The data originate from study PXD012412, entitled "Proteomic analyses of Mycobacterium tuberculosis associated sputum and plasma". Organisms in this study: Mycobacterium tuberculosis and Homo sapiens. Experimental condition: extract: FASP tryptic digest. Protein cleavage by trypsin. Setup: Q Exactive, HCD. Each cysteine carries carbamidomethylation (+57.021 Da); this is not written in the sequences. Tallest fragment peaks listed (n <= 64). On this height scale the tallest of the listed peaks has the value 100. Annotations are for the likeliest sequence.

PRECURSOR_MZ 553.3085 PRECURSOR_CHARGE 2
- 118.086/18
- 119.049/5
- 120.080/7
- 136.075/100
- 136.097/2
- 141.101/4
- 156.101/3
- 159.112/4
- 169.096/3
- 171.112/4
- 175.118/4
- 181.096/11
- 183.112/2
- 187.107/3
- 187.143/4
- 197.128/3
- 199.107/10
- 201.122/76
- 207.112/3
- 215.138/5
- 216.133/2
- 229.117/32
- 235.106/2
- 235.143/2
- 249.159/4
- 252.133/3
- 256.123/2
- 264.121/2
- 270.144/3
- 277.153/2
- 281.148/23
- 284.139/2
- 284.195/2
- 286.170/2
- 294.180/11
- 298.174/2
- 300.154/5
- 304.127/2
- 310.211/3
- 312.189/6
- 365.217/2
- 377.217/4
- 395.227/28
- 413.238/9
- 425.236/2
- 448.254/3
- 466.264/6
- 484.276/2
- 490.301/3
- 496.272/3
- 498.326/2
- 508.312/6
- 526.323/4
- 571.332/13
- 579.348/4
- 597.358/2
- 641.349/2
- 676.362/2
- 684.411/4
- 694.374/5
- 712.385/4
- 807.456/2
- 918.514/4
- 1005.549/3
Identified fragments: [(118.086, "y1 +V"), (281.148, "y2 +Y"), (229.117, "b2 +DI"), (300.154, "b3 +A"), (712.385, "b7"), (694.374, "b7-H2O"), (807.456, "b8-H2O"), (201.122, "a2"), (141.101, "AP-CO internal"), (169.096, "AP internal"), (171.112, "PT-CO internal"), (181.096, "PT-H2O internal"), (187.143, "TL-CO internal"), (197.128, "TL-H2O internal"), (199.107, "PT internal"), (215.138, "TL internal"), (249.159, "LY-CO internal"), (252.133, "APT-H2O internal"), (270.144, "APT internal"), (277.153, "LY internal"), (294.180, "PTL-H2O internal"), (312.189, "PTL internal"), (413.238, "PTLT internal"), (526.323, "PTLTL internal"), (136.075, "Y immonium")]
Best hit: DIAPTLTLYV
Posterior probability: 0.99
Next best: none found
Calculated monoisotopic mass: 1104.6067 Da
Mass error: -3.8 ppm
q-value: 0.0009
Observed mass: 1104.602 Da
Order not fixed by the main ion series: D1-I2, P4-T7